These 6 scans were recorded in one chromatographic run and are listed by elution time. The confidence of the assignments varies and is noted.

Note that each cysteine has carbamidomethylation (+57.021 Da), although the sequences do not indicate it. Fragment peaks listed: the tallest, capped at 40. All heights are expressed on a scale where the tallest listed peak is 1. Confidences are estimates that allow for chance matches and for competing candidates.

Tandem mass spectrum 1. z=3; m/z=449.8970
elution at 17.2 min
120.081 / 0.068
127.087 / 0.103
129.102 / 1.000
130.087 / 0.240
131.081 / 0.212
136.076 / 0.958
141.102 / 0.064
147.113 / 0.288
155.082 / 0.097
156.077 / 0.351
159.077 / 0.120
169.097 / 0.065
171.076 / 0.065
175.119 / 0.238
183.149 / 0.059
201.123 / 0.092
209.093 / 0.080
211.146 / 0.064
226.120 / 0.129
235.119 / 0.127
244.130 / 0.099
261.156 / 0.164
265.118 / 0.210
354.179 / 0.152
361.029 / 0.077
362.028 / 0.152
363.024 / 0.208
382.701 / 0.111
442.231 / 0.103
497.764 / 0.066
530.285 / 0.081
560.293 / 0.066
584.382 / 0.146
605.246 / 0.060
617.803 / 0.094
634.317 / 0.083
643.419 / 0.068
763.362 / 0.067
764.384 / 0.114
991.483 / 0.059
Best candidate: IDKDLEEDSKR - 90%
Matched peaks:
y1+: 175.119
a2+: 201.123
y4-H2O++: 244.130
y9++: 560.293
y10++: 617.803
y5+: 634.317
y6+: 763.362
y8+: 991.483

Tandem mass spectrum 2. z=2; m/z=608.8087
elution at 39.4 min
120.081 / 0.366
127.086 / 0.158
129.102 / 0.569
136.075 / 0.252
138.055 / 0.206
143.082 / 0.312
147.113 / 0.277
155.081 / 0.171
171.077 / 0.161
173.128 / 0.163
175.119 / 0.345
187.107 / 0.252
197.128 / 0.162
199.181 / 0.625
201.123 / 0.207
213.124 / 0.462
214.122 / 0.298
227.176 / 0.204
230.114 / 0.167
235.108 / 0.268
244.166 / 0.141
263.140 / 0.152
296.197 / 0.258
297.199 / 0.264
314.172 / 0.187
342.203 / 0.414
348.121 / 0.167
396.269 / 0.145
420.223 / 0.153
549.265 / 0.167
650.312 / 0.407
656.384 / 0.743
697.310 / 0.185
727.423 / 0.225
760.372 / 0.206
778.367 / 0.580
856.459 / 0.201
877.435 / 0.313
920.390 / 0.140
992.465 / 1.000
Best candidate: AAAM(ox)EAPPAMLK - 99%
Matched peaks:
y1-H2O+: 129.102
b2+: 143.082
y1+: 147.113
b3+: 214.122
y8-NH3++: 420.223
y6+: 656.384
y7+: 727.423
y8+: 856.459

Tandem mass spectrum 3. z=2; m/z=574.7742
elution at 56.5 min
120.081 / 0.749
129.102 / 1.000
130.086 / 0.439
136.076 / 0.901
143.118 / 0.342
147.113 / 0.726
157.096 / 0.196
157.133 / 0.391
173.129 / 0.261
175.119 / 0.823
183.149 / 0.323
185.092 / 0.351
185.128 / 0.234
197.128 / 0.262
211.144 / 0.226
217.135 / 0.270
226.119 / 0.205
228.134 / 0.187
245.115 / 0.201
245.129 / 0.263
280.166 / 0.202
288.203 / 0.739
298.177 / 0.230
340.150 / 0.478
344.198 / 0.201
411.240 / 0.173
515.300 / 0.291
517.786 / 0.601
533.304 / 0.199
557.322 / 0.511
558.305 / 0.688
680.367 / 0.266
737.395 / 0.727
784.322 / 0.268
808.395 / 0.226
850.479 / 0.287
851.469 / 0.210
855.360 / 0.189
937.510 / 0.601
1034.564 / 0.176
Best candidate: (pyro)-QYGHSLDAFK - 90%
Matched peaks:
Imm-F: 120.081
y1-H2O+: 129.102
y1-NH3+: 130.086
Imm-Y: 136.076
y1+: 147.113
y6+: 680.367
b7+: 784.322
b8+: 855.360

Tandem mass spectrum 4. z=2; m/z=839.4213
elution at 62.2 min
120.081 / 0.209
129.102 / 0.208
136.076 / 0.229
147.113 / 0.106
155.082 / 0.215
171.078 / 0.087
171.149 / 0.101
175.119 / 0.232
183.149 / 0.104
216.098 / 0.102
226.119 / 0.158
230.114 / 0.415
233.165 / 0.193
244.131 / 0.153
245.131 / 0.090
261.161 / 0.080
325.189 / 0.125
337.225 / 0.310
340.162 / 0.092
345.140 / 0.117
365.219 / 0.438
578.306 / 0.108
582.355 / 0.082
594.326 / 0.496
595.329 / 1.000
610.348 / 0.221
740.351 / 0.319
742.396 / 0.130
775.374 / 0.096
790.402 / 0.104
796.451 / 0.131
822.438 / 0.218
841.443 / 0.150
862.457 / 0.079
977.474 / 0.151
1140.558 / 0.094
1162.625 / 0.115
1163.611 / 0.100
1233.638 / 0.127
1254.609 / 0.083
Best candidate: FIEGAQEIDVDGVASK - 90%
Matched peaks:
Imm-F: 120.081
y1-H2O+: 129.102
y1+: 147.113
a2+: 233.165
b2+: 261.161
b7+: 775.374
y8+: 790.402

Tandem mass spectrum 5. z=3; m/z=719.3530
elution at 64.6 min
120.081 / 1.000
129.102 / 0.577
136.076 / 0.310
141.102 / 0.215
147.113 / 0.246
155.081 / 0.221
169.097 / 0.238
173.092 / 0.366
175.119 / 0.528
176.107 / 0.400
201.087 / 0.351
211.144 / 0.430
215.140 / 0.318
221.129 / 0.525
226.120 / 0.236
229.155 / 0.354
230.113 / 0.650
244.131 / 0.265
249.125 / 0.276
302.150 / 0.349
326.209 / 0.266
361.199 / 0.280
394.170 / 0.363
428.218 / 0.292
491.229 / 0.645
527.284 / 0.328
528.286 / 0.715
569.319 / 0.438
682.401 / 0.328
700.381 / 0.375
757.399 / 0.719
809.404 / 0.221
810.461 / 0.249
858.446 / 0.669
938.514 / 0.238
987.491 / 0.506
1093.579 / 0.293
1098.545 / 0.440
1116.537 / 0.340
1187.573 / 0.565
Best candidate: ANDKNESSVICQQLSHLGR - 90%
Matched peaks:
y1+: 175.119
y5+: 569.319
y6+: 682.401
y7+: 810.461
y8+: 938.514
y9+: 1098.545

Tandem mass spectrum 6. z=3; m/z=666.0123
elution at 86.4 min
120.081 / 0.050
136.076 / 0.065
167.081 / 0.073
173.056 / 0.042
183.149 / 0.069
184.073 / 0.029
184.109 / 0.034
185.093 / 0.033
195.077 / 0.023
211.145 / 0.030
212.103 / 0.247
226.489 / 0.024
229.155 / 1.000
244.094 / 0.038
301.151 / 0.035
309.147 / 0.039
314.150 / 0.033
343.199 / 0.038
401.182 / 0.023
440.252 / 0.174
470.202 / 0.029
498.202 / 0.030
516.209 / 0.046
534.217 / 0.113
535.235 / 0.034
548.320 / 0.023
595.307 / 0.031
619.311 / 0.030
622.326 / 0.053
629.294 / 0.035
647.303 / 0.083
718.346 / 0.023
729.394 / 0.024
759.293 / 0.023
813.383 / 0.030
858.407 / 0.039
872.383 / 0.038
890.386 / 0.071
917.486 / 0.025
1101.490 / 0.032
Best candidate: HLTITYPNAYNIVSFDK - 60%; else none of these - 40%
Matched peaks:
Imm-F: 120.081
Imm-Y: 136.076
b5-H2O+: 548.320
y5+: 595.307
b6+: 729.394

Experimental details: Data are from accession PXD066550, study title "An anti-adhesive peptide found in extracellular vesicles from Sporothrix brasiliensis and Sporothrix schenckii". Species sampled: Sporothrix sp. Proteins were subjected to digestion with trypsin. Acquisition: HCD on Orbitrap Exploris 480.